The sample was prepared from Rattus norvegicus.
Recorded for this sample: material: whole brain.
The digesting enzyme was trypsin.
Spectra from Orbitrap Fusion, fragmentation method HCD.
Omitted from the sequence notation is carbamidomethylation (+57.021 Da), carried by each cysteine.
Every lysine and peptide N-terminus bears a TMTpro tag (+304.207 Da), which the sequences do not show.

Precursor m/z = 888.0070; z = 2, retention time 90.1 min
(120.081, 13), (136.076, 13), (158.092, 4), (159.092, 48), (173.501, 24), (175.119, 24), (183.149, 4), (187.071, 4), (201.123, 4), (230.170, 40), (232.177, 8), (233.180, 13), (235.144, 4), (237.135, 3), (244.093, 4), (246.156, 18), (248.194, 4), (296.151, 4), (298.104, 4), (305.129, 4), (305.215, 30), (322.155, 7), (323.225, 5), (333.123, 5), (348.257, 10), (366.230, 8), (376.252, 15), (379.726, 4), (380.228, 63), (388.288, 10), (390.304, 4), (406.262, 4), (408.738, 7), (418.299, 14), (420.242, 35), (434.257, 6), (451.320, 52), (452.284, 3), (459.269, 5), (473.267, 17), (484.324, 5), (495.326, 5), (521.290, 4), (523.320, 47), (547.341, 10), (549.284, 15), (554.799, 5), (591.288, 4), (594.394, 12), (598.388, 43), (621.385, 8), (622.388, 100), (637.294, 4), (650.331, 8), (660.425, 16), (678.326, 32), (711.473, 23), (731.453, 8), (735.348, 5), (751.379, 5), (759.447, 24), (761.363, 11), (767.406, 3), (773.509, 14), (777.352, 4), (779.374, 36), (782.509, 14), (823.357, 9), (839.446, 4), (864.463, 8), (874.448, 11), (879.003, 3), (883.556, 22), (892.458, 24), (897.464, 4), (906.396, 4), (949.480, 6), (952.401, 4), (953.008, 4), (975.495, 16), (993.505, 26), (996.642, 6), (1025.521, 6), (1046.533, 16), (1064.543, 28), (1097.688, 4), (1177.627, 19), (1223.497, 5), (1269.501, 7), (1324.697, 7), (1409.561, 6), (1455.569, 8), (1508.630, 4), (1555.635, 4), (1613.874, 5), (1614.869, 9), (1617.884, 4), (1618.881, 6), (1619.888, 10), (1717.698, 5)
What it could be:
* DEETITALFK (prob. 0.99)
Chemical formula: C68[13C]14H133N13[15N]4O25 | Bonds covered: 9 of 9 | Species: Rattus norvegicus | Residues whose order the peaks leave open: none
Ion assignments:
| m/z | ion |
|---|---|
| 120.081 | immonium F |
| 305.215 | tag ion |
| 420.242 | b1 |
| 451.320 | y1 |
| 521.290 | a2 |
| 549.284 | b2 |
| 598.388 | y2 |
| 650.331 | a3 |
| 678.326 | b3 |
| 711.473 | y3 |
| 751.379 | a4 |
| 761.363 | b4-H2O |
| 779.374 | b4 |
| 782.509 | y4 |
| 864.463 | a5 |
| 874.448 | b5-H2O |
| 879.003 | parent-H2O++ |
| 883.556 | y5 |
| 892.458 | b5 |
| 975.495 | b6-H2O |
| 993.505 | b6 |
| 996.642 | y6 |
| 1046.533 | b7-H2O |
| 1064.543 | b7 |
| 1097.688 | y7 |
| 1177.627 | b8 |
| 1324.697 | b9 |